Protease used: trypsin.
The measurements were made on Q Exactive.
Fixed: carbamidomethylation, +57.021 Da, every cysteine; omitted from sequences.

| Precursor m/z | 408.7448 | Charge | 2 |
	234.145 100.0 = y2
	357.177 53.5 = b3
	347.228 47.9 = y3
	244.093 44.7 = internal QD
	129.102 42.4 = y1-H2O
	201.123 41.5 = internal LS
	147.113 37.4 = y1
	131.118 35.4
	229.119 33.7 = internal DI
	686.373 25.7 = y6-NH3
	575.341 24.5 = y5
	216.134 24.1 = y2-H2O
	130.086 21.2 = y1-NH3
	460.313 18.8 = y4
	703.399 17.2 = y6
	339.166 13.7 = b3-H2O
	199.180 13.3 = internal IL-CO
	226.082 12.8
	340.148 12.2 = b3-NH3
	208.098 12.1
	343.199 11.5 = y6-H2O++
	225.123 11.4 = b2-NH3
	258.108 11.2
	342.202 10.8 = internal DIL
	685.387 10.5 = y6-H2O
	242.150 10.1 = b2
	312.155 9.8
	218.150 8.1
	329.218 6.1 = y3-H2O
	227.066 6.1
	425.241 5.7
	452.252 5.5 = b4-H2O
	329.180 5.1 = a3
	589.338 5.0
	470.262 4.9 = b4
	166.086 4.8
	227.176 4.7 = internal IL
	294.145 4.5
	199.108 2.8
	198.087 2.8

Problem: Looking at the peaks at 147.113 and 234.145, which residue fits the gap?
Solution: A residue mass of 87.032, that of serine (S), matches the observed gap of 87.032.

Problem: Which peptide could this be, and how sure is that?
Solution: IQDILSK
How sure: 0.95

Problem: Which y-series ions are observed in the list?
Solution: y1, y2, y3, y4, y5 and y6.